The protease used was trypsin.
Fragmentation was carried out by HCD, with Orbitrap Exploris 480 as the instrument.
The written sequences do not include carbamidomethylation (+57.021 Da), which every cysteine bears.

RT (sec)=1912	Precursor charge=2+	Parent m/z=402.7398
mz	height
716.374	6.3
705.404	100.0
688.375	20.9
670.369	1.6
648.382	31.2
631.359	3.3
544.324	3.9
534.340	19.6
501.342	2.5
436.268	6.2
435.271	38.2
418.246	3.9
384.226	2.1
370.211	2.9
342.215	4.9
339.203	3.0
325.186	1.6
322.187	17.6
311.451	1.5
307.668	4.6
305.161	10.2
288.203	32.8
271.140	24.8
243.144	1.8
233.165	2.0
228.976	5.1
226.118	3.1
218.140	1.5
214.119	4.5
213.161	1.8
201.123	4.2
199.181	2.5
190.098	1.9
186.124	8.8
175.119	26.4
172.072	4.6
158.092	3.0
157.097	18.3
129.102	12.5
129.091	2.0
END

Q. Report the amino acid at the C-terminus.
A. R, arginine.

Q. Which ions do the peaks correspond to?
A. 175.119 -> y1 +R; 322.187 -> y2 +F; 435.271 -> y3 +I; 534.340 -> y4 +V; 648.382 -> y5 +N; 705.404 -> y6 +G; 157.097 -> b2 +VG; 271.140 -> b3 +N; 370.211 -> b4 +V; 158.092 -> y1-17; 305.161 -> y2-17; 418.246 -> y3-17; 631.359 -> y5-17; 688.375 -> y6-17; 129.102 -> a2; 243.144 -> a3; 342.215 -> a4; 172.072 -> int. GN; 186.124 -> int. NV-28; 213.161 -> int. VI; 214.119 -> int. NV; 384.226 -> int. GNVI

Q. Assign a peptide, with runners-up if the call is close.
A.
- VGNVIFR (prob. 0.99)

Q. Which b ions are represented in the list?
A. b2, b3 and b4.

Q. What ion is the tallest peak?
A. The ion observed at m/z 705.404 is y6. It represents the last 6 residues (GNVIFR), charge 1+.